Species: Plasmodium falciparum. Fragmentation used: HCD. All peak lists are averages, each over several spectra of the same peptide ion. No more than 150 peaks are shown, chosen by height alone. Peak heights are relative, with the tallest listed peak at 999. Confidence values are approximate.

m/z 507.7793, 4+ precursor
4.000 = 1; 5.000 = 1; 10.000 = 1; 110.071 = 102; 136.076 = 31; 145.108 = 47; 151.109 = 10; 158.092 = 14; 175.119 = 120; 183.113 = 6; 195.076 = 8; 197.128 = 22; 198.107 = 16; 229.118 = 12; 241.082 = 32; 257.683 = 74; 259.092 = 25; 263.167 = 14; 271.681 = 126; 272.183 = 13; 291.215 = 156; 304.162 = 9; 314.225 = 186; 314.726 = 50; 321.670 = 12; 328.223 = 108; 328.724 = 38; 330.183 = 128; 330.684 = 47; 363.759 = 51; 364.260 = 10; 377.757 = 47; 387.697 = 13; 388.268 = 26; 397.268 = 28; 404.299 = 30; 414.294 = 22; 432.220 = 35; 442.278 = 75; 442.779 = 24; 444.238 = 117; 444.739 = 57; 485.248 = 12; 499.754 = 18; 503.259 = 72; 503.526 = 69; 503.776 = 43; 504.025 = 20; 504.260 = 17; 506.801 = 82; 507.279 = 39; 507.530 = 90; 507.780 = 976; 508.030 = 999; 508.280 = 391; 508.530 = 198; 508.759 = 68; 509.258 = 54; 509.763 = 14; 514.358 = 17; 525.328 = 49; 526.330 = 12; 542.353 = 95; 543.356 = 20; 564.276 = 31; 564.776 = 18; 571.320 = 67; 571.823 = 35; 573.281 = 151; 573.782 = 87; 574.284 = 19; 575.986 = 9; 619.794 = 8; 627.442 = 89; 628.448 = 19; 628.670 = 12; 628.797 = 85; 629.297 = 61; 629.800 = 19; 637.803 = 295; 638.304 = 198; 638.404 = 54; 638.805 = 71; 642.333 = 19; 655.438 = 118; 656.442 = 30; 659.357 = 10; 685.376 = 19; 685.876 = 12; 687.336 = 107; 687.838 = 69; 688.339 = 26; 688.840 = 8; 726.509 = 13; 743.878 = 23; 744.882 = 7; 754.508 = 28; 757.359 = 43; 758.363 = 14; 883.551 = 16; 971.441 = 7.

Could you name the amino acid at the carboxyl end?
R (arginine).

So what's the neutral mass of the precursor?
The calculation (m/z − 1.00728) × 4 returns 2027.088 Da.

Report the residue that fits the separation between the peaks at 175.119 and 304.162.
The distance between the peaks is 129.043, which fits the residue mass of glutamate (E), 129.043.

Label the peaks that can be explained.
p 4+ isotope 508.030, p 4+ 507.780, p 4+ 2nd isotope 508.280, y10 2+ 637.803, y10 2+ isotope 638.304, p 4+ 3rd isotope 508.530, y9 2+ 573.281, y5 2+ 330.183, b3 2+ 271.681, y1 175.119, b4 655.438, y7 2+ 444.238, b4 2+ 328.223, y11 2+ 687.336, b3 542.353, a4 627.442, y9 2+ isotope 573.782, y10-H2O 2+ 628.797, b6 2+ 442.278, y4 503.259, y10 2+ 2nd isotope 638.805, p-NH3 4+ 503.526, y11 2+ isotope 687.838, b8 2+ 571.320, y10-H2O 2+ isotope 629.297, y7 2+ isotope 444.739, b3-NH3 525.328, y5 2+ isotope 330.684, intact tag 145.108, b5 2+ 377.757, y6-NH3 757.359, p-NH3 4+ isotope 503.776, b4 2+ isotope 328.724, b8 2+ isotope 571.823, y3 432.220, int EE-H2O 241.082, y9-H2O 2+ 564.276, b4 isotope 656.442, b5 754.508, b2-NH3 397.268, y11 2+ 2nd isotope 688.339, int EE 259.092, b6 2+ isotope 442.779, y12 2+ 743.878, b2 414.294, b3 isotope 543.356, p-NH3 4+ 2nd isotope 504.025, y9 2+ 2nd isotope 574.284, b10 2+ 685.376, a4 isotope 628.448, y10-H2O 2+ 2nd isotope 629.800, y5-NH3 642.333, y9-H2O 2+ isotope 564.776, y8-H2O 2+ 499.754, a3 514.358, b6 883.551, y1-NH3 158.092, y6-NH3 isotope 758.363, b3-NH3 2+ 263.167, y6 2+ 387.697, a5 726.509, b3 2+ isotope 272.183, b10 2+ isotope 685.876, int VE 229.118, b3-NH3 isotope 526.330, y4-H2O 485.248, y5-NH3 2+ 321.670, b1 2+ 151.109, y5 659.357, y2 304.162, y11 2+ 3rd isotope 688.840

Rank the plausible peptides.
[+144.1021]-RIQLVEEELDRAQER [almost certain]

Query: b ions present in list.
b1, b2, b3, b4, b5, b6, b8 and b10.